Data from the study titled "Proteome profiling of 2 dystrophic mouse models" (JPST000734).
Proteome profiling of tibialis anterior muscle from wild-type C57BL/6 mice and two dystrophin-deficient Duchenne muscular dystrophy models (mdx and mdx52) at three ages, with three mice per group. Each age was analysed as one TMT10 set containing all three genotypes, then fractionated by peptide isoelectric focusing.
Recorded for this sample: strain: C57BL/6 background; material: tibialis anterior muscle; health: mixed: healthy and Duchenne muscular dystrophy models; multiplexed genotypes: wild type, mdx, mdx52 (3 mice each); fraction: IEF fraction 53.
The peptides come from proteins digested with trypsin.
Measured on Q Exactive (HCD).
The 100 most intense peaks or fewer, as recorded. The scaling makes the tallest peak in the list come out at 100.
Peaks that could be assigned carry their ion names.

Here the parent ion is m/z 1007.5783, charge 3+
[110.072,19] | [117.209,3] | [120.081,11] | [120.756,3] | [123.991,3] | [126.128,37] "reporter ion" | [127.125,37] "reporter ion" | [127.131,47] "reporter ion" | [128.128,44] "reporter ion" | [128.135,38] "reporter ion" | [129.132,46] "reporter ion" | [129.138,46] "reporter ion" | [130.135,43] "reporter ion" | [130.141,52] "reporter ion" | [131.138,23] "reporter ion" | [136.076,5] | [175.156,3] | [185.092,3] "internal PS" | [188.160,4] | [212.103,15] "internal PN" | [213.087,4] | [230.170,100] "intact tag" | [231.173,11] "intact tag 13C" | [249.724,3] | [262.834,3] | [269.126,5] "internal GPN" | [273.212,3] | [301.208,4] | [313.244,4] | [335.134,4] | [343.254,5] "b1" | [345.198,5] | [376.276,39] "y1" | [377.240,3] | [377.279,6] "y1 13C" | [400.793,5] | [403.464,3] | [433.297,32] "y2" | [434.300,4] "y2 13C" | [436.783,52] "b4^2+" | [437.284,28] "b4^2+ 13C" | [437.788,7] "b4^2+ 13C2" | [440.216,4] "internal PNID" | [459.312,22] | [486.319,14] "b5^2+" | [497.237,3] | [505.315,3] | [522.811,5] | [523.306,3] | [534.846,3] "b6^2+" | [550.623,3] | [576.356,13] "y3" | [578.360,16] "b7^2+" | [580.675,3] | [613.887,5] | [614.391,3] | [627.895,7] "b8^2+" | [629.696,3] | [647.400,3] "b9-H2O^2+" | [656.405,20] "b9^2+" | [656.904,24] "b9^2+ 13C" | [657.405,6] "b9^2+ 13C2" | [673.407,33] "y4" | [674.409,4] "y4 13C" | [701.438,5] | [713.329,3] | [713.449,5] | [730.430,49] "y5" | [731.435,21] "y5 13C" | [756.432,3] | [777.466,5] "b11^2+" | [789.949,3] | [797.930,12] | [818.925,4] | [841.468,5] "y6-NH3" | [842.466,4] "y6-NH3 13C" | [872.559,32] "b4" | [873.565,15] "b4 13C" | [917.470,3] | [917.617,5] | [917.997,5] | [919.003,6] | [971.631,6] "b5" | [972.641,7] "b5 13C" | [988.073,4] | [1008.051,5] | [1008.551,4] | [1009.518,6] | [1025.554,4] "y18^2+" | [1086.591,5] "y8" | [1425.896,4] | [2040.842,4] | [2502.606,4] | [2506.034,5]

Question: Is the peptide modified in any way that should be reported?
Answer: Yes, the following: a TMT 6/10/11-plex tag on the N-terminus, a TMT 6/10/11-plex tag on K2, methylation on E21 and a TMT 6/10/11-plex tag on K23.

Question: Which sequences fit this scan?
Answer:
1. [TMT6plex]-IK[TMT6plex]GDVPSVGLEGPNIDLQGPE[Methyl]GK[TMT6plex] (prob. 90%)

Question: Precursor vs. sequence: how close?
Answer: With a calculated m/z of 1007.5794, the error comes to -1.0 ppm.

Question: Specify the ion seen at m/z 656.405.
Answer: The peak at m/z 656.405 is b9^2+: the first 9 residues (IKGDVPSVG), charge 2+.